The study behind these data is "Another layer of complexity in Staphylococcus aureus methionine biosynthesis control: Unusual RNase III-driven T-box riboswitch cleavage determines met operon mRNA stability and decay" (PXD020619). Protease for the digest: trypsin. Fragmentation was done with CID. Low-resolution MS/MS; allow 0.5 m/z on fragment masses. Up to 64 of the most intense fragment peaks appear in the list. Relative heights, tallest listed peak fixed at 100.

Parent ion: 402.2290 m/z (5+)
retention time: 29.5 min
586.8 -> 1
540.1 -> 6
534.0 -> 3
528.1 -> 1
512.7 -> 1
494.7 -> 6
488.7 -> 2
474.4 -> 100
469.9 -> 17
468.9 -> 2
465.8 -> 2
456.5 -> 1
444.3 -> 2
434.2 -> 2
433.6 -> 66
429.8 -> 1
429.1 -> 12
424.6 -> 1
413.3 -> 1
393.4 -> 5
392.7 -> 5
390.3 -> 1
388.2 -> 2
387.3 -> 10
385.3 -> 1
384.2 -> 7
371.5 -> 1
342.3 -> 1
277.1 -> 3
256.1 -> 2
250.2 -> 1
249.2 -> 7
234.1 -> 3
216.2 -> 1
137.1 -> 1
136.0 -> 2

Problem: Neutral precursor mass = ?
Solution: Neutral mass = 5 × (m/z − 1.00728) = 2006.109 Da.

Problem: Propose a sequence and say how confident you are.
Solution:
1. IYIK(+8)DENVHTNANVK(+8)PK(+8): confident, 99%

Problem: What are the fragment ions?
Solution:
ion	m/z
b12 3+	469.9
a2	249.2
y14 3+	540.1
y13 3+	494.7
y2-H2O	234.1
b2	277.1

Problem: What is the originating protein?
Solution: Pyruvate carboxylase (pycA, A0A0H3JRU9), residues 1055 to 1071.

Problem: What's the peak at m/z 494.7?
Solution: That's y13 3+ at m/z 494.7, in other words the last 13 residues (DENVHTNANVKPK), charge 3+.

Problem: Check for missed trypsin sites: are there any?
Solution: There are none.